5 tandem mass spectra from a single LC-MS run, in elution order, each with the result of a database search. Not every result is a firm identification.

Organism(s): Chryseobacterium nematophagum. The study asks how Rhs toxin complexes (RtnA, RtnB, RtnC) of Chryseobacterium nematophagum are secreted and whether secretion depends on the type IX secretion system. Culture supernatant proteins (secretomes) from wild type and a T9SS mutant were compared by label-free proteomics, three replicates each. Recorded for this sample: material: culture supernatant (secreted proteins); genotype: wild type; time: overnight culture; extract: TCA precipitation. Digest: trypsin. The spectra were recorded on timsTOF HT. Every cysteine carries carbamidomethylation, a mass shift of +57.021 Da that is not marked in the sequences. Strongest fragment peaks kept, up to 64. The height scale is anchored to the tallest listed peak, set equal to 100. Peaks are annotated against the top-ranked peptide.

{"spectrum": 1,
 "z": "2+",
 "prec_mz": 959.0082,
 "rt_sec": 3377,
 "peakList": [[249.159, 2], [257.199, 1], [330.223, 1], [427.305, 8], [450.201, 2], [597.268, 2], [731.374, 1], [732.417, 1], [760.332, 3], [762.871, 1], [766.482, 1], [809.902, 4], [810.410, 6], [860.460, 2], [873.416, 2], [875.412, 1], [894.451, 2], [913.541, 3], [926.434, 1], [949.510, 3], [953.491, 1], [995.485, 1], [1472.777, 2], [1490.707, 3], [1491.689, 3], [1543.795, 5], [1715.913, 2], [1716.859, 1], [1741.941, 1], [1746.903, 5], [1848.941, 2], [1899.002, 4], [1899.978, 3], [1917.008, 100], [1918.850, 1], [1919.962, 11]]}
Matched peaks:
m/z 427.31: b4+
m/z 450.20: y4+
m/z 597.27: y5+
m/z 760.33: y6+
m/z 766.48: b7+
m/z 809.90: y13++
m/z 810.41: y13++ iso1
m/z 873.42: y7+
m/z 913.54: b8+
m/z 1490.71: y12+
m/z 1746.90: y14+
m/z 1917.01: precursor+
Top hit: GIKKPIEFMIYFMDGK
P(correct): 99%
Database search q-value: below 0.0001

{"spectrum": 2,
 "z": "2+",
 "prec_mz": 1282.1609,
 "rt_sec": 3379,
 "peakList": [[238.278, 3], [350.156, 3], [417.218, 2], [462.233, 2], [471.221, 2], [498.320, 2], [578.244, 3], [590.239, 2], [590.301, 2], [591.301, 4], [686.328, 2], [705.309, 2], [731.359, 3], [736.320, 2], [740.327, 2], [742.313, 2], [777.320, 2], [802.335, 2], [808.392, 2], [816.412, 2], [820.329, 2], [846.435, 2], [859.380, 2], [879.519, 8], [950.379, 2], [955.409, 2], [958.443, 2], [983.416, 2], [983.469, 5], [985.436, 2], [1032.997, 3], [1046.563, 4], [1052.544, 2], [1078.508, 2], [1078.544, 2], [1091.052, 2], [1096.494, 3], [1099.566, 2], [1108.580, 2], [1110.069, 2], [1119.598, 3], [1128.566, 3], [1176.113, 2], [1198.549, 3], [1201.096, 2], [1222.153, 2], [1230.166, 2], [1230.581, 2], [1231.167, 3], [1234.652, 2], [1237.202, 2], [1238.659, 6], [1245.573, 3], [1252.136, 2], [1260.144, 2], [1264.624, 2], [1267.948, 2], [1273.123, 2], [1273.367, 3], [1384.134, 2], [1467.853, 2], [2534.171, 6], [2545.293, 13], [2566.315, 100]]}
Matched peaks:
m/z 462.23: b4+
m/z 590.30: b6+
m/z 705.31: b7+
m/z 802.34: b8-H2O+
m/z 879.52: y7+
m/z 955.41: a9+
m/z 983.42: b9+
m/z 1096.49: b10+
m/z 1099.57: y19-NH3++
m/z 1238.66: y10+
m/z 1273.12: precursor-H2O++
Top hit: GYQLGADDYITKPFDTELLLYK
P(correct): 90%
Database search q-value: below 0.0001

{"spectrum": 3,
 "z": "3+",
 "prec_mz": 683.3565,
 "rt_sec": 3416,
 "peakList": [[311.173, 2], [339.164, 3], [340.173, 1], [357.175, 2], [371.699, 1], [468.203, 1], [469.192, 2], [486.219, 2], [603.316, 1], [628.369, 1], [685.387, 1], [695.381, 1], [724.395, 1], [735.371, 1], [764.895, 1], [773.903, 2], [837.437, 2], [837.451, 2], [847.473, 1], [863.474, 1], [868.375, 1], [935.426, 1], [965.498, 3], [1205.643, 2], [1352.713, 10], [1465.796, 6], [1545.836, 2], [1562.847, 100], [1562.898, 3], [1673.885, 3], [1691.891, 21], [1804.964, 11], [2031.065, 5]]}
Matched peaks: none made
Top hit: unassigned

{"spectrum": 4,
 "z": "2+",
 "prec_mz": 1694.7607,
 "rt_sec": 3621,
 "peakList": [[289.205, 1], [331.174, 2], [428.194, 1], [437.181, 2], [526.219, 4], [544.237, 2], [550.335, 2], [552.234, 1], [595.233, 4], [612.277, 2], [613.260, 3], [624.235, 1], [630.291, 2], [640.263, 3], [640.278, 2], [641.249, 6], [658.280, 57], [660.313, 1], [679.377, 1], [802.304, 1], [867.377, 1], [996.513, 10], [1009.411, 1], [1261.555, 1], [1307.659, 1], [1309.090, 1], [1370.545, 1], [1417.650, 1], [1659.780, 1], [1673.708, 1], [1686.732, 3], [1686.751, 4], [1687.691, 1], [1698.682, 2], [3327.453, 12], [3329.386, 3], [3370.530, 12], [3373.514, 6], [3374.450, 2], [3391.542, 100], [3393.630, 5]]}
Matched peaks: none made
Top hit: none found
Seems to contain ions of: ETQNANWTNFYSNIQGFNYVPGYEYVLR (2+, m/z 1694.28): b5+ 544.24, y4+ 550.34, b6+ 658.28, y5+ 679.38, y8+ 996.51

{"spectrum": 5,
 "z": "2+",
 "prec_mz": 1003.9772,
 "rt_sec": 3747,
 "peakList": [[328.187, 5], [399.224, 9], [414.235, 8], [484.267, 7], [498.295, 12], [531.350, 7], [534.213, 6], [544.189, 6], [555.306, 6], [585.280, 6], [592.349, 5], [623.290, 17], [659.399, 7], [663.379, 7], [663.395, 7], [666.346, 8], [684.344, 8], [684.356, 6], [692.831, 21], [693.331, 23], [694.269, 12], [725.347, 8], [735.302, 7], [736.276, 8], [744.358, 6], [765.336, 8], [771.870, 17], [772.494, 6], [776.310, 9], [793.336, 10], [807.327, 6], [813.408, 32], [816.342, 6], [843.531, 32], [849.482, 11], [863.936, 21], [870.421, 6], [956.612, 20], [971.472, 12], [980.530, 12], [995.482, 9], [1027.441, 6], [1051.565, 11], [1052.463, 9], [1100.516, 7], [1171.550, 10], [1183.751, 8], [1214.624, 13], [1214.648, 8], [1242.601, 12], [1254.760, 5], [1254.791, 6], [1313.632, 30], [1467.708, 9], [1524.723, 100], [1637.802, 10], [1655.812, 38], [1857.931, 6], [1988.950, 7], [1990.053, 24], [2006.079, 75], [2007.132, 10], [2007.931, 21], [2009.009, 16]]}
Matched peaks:
m/z 592.35: y5+
m/z 663.38: y6+
m/z 694.27: b6+
m/z 765.34: a7+
m/z 776.31: b7-NH3+
m/z 793.34: b7+
m/z 849.48: y8+
m/z 980.53: y9+
m/z 995.48: precursor-NH3++
m/z 1027.44: b9+
m/z 1051.57: y10+
m/z 1214.62: y11+
Top hit: NQCSGFVYAMSVANAFIK
P(correct): 90%
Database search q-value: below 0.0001
Further peaks fit a co-eluting peptide: SDSNTTFANLIALQALTVK (2+, m/z 1004.04): y5+ 531.35, y7+ 772.49, y8+ 843.53, y9+ 956.61, y11+ 1183.75, y12+ 1254.79